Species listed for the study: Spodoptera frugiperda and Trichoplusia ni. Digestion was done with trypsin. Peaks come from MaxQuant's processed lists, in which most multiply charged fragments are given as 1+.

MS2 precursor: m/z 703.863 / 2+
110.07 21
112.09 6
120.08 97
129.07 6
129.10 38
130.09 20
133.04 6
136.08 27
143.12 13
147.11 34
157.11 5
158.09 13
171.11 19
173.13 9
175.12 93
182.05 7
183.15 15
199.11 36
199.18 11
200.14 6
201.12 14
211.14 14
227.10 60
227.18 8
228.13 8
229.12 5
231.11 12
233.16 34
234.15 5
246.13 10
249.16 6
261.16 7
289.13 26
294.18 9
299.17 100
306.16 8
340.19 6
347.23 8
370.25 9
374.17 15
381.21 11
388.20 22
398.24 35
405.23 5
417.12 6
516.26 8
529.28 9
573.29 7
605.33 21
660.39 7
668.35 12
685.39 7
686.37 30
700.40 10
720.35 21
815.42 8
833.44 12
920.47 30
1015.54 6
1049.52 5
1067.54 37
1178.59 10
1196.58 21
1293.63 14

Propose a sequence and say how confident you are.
{"IPEFSLDGSNSIK": 0.99}

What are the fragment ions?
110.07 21 ?
112.09 6 ?
120.08 97 imm F
129.07 6 ?
129.10 38 y1-H2O
130.09 20 y1-NH3
133.04 6 ?
136.08 27 ?
143.12 13 ?
147.11 34 y1
157.11 5 ?
158.09 13 ?
171.11 19 ?
173.13 9 ?
175.12 93 ?
182.05 7 ?
183.15 15 a2
199.11 36 ?
199.18 11 ?
200.14 6 ?
201.12 14 ?
211.14 14 b2
227.10 60 ?
227.18 8 ?
228.13 8 ?
229.12 5 ?
231.11 12 ?
233.16 34 ?
234.15 5 ?
246.13 10 ?
249.16 6 ?
261.16 7 ?
289.13 26 ?
294.18 9 ?
299.17 100 ?
306.16 8 ?
340.19 6 b3
347.23 8 y3
370.25 9 ?
374.17 15 PEF internal
381.21 11 ?
388.20 22 ?
398.24 35 ?
405.23 5 ?
417.12 6 ?
516.26 8 ?
529.28 9 ?
573.29 7 ?
605.33 21 y6
660.39 7 ?
668.35 12 ?
685.39 7 ?
686.37 30 ?
700.40 10 ?
720.35 21 y7
815.42 8 ?
833.44 12 y8
920.47 30 y9
1015.54 6 ?
1049.52 5 ?
1067.54 37 y10
1178.59 10 ?
1196.58 21 y11
1293.63 14 y12

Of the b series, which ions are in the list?
b2 and b3.

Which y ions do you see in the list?
y1, y3, y6, y7, y8, y9, y10, y11 and y12.

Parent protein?
ADP-ribosyl cyclase/cyclic ADP-ribose hydrolase (LOC118266873, A0A9R0E6C4, Spodoptera frugiperda), residues 275 to 287 (other genes whose proteins hold it: 1).